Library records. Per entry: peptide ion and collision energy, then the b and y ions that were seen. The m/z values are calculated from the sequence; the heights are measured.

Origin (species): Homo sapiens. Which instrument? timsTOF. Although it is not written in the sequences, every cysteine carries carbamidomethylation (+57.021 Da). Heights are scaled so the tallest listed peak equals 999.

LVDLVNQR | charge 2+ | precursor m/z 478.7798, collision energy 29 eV
  (303.178,211) <y2>
  (328.187,236) <b3>
  (417.220,105) <y3>
  (441.271,110) <b4>
  (516.289,222) <y4>
  (629.373,323) <y5>
  (654.382,56) <b6>
  (744.400,999) <y6>
  (782.441,86) <b7>
  (843.468,163) <y7>

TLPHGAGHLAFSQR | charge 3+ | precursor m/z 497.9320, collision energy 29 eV
  (303.178,152) <y2>
  (312.192,281) <b3>
  (386.198,364) <b8++>
  (390.210,100) <y3>
  (442.741,224) <b9++>
  (449.251,76) <b4>
  (493.762,200) <y9++>
  (522.273,388) <y10++>
  (537.278,528) <y4>
  (590.802,392) <y11++>
  (595.309,102) <b12++>
  (608.315,255) <y5>
  (639.329,999) <y12++>
  (659.339,126) <b13++>
  (721.399,169) <y6>
  (771.390,178) <b8>
  (858.458,97) <y7>
  (915.480,164) <y8>
  (986.517,174) <y9>
  (1043.538,181) <y10>
  (1180.597,88) <y11>

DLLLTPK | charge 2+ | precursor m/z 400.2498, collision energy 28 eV
  (244.166,999) <y2>
  (345.213,745) <y3>
  (455.286,112) <b4>
  (458.297,481) <y4>
  (571.381,864) <y5>
  (684.465,239) <y6>

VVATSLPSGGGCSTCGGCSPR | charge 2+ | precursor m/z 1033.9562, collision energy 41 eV
  (272.172,351) <y2>
  (371.229,526) <b4>
  (458.261,488) <b5>
  (519.234,282) <y4>
  (571.345,999) <b6>
  (576.256,374) <y5>
  (633.277,290) <y6>
  (755.430,412) <b8>
  (793.308,252) <y7>
  (812.451,511) <b9>
  (869.473,465) <b10>
  (894.356,221) <y8>
  (1173.557,557) <b13>
  (1255.461,236) <y12>
  (1274.604,191) <b14>
  (1496.568,320) <y15>

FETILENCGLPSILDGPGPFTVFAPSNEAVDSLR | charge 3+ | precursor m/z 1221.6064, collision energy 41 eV
  (375.235,395) <y3>
  (378.166,362) <b3>
  (490.262,625) <y4>
  (491.250,255) <b4>
  (544.273,370) <y10++>
  (579.791,510) <y11++>
  (589.330,164) <y5>
  (604.334,444) <b5>
  (653.325,559) <y12++>
  (660.367,152) <y6>
  (733.377,201) <b6>
  (753.383,292) <y14++>
  (789.410,312) <y7>
  (826.918,197) <y15++>
  (847.420,275) <b7>
  (875.444,629) <y16++>
  (903.453,189) <y8>
  (903.955,263) <y17++>
  (952.481,596) <y18++>
  (980.992,308) <y19++>
  (990.485,181) <y9>
  (1007.450,144) <b8>
  (1038.505,292) <y20++>
  (1064.472,288) <b9>
  (1087.538,999) <y10>
  (1095.047,974) <y21++>
  (1158.575,888) <y11>
  (1177.556,547) <b10>
  (1195.105,189) <y23++>
  (1243.632,308) <y24++>
  (1274.609,267) <b11>
  (1300.174,386) <y25++>
  (1305.643,197) <y12>
  (1328.684,243) <y26++>
  (1361.641,107) <b12>
  (1404.712,197) <y13>
  (1408.700,164) <y27++>
  (1465.721,288) <y28++>
  (1474.725,152) <b13>
  (1505.759,193) <y14>
  (1530.243,345) <y29++>
  (1587.809,156) <b14>